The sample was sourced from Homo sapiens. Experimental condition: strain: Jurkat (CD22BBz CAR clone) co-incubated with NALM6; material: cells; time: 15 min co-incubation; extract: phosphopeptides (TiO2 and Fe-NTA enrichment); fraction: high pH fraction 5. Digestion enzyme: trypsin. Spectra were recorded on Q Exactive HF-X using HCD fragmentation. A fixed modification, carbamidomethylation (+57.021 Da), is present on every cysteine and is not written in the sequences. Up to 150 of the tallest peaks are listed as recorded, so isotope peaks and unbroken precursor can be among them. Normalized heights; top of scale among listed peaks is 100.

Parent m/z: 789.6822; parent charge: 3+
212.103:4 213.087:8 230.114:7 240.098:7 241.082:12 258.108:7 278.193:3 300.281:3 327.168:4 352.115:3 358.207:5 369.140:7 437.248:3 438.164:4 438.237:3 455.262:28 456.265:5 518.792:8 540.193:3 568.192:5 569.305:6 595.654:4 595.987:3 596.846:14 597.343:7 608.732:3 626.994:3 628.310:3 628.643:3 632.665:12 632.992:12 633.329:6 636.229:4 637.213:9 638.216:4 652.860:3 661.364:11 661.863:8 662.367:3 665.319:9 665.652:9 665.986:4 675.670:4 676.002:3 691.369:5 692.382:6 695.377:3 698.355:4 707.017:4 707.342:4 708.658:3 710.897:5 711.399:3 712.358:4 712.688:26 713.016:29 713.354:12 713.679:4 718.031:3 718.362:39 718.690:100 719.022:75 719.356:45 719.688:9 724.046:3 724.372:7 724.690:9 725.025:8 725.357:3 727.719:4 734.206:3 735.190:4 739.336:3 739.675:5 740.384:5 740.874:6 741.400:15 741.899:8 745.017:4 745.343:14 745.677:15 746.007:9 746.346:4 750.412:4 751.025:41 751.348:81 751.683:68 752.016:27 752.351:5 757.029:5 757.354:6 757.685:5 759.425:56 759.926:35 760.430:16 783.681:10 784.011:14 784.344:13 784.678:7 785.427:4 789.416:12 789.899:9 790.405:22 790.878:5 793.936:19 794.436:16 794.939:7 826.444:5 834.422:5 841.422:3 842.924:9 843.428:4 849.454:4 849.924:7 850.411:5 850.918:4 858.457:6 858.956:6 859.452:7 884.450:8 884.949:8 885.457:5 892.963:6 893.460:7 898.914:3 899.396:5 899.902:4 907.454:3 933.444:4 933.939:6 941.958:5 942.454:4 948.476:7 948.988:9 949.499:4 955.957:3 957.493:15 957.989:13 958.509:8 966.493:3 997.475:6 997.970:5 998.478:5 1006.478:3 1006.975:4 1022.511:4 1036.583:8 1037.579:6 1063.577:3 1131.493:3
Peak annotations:
358.207	y3
455.262	y4
569.305	y5
698.355	y6
826.444	y7
1036.583	y9
518.792	y9 2+
596.846	y10 2+
661.364	y11 2+
710.897	y12 2+
759.425	y13 2+
842.924	y14 2+
907.454	y15 2+
258.108	b2
437.248	y4-H2O
438.237	y4-NH3
652.860	y11-NH3 2+
750.412	y13-H2O 2+
793.936	y14-H3PO4 2+
834.422	y14-NH3 2+
858.457	y15-H3PO4 2+
941.958	y16-H3PO4 2+
1006.478	y17-H3PO4 2+
240.098	b2-H2O
241.082	b2-NH3
369.140	b3-H2O
230.114	a2
757.029	p-H3PO4 3+
783.681	p-H2O 3+
456.265	y4 isotope
597.343	y10 2+ isotope
661.863	y11 2+ isotope
662.367	y11 2+ 2nd isotope
711.399	y12 2+ isotope
759.926	y13 2+ isotope
760.430	y13 2+ 2nd isotope
784.011	p-H2O 3+ isotope
784.344	p-H2O 3+ 2nd isotope
784.678	p-H2O 3+ 3rd isotope
794.436	y14-H3PO4 2+ isotope
794.939	y14-H3PO4 2+ 2nd isotope
843.428	y14 2+ isotope
858.956	y15-H3PO4 2+ isotope
859.452	y15-H3PO4 2+ 2nd isotope
942.454	y16-H3PO4 2+ isotope
1006.975	y17-H3PO4 2+ isotope
1037.579	y9 isotope
Best candidate: QEES(+79.97)ES(+79.97)PVERPLKENPPNK
Assignment confidence: very high
Other candidates: nothing close
Calculated mass: 2366.0193 Da
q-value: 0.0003
From protein: SRSF protein kinase 1 (SRPK1, Q96SB4)
Precursor neutral mass: 2366.025 Da